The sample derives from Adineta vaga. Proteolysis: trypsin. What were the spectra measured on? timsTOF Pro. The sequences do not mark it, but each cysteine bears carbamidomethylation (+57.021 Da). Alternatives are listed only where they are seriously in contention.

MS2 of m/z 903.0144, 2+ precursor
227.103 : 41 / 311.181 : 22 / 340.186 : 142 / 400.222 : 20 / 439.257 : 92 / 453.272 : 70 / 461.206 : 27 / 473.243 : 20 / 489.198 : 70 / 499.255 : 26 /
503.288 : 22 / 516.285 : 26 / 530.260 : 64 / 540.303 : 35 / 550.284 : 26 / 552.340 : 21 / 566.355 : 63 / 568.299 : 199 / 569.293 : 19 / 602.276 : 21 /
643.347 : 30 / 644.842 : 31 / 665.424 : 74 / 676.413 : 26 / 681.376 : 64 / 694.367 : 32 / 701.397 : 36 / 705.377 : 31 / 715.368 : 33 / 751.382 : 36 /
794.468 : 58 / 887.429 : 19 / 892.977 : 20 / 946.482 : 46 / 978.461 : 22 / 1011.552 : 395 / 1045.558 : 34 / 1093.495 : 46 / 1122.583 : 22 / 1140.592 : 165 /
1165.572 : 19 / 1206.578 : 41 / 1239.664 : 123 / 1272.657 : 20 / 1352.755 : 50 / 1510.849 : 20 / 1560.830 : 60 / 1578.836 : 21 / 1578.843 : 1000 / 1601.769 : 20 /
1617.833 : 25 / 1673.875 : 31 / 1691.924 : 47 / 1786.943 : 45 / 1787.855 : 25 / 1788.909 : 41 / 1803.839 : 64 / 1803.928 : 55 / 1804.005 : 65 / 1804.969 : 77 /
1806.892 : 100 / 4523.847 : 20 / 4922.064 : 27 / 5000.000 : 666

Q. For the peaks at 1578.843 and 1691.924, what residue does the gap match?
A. Gap of 113.081 observed, consistent with residue mass 113.084 for leucine or isoleucine (L/I).

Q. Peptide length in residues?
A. 16 residues in total.

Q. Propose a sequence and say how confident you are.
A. LLPEIVEPGTIIGYYK 0.99

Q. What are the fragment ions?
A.
internal PE	227.103
internal LPE	340.186
internal PEIV	439.257
b4	453.272
y3	473.243
y4	530.260
b5	566.355
internal PEIVE	568.299
y5	643.347
b6	665.424
b7	794.468
y9	1011.552
y10-H2O	1122.583
y10	1140.592
y11	1239.664
y12	1352.755
y14-H2O	1560.830
y14	1578.843
y15	1691.924

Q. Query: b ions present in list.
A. b4, b5, b6 and b7.

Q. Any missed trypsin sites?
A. There are none.

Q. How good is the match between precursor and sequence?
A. Theoretical m/z 903.0084; mass error +6.6 ppm.